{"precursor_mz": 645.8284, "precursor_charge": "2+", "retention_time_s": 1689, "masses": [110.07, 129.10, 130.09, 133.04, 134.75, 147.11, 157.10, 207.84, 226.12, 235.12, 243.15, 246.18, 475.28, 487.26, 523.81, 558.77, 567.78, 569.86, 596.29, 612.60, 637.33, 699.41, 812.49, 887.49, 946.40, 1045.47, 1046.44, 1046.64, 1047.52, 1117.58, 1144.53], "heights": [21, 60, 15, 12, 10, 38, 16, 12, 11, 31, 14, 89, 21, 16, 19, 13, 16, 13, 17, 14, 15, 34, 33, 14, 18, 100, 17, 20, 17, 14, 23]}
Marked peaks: 147.11 y1; 246.18 y2; 887.49 y8; 1047.52 y9; 567.78 y10++; 596.29 y11++; 157.10 b2; 1045.47 b10; 1144.53 b11; 130.09 y1-NH3; 558.77 y10-H2O++; 226.12 b3-H2O; 129.10 a2; 133.04 Imm-C(cam)
Putative peptide: VGSC[Carbamidomethyl]GAIREDVK - 99%
Molecular formula: C52H91N17O19S; Bond coverage: 6 of 11; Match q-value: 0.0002; Observed mass: 1289.642 Da; Residues the ladder does not order: G5-D10

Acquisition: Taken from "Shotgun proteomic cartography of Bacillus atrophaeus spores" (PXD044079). The analysed material came from Bacillus atrophaeus ATCC 9372. Sample conditions: strain: ATCC 9372; material: spores; extract: SDS-PAGE single band, trypsin digest. The proteins had been digested by trypsin. Acquisition was done on Q Exactive HF.